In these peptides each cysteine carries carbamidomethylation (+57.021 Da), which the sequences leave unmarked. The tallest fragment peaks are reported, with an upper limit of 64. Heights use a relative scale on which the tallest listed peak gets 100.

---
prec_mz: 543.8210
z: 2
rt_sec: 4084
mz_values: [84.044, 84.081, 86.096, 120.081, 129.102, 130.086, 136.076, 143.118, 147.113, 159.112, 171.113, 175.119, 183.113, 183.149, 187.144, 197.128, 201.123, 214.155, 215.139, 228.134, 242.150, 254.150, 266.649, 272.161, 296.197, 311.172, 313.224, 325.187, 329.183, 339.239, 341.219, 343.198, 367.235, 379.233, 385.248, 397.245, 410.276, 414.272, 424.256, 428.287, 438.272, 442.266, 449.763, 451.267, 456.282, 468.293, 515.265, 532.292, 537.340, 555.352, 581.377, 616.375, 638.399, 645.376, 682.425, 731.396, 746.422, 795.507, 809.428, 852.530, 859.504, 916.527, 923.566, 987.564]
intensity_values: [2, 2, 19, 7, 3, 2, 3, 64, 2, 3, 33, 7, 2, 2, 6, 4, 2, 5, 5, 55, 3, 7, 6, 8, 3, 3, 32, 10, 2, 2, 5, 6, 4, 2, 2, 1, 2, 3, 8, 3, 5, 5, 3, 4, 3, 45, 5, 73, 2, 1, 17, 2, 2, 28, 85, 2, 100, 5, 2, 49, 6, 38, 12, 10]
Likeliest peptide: VAGITLPIM(ox)R 99%
Chemical formula: C48H87N13O13S
Precursor mass error: +0.7 ppm
Intensity explained: 89%
Measured neutral mass: 1085.627 Da
Peak assignments: y1 (175.119), y4 (532.292), y5 (645.376), y6 (746.422), y7 (859.504), y8 (916.527), y9 (987.564), b2 (171.113), b3 (228.134), b4 (341.219), b5 (442.266), b6 (555.352), y4-CH4SO (468.293), y4-NH3 (515.265), y5-CH4SO (581.377), y6-CH4SO (682.425), y7-CH4SO (795.507), y8-CH4SO (852.530), y8-H2O++ (449.763), y9-CH4SO (923.566), b5-H2O (424.256), b6-H2O (537.340), a2 (143.118), a4 (313.224), a5 (414.272), int(IT-CO) (187.144), int(IT-H2O) (197.128), int(IT) (215.139), int(AGI) (242.150), int(GIT-H2O) (254.150), int(GIT) (272.161), int(AGIT) (343.198), imm L/I (86.096)

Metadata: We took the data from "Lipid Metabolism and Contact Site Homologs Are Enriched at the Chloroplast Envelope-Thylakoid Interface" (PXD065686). This one is from Lathyrus oleraceus. Recorded for this sample: material: chloroplast membrane fraction; extract: sucrose gradient membrane fraction, in-gel tryptic digest. Proteins were digested with trypsin. Analysis was carried out on Orbitrap Eclipse.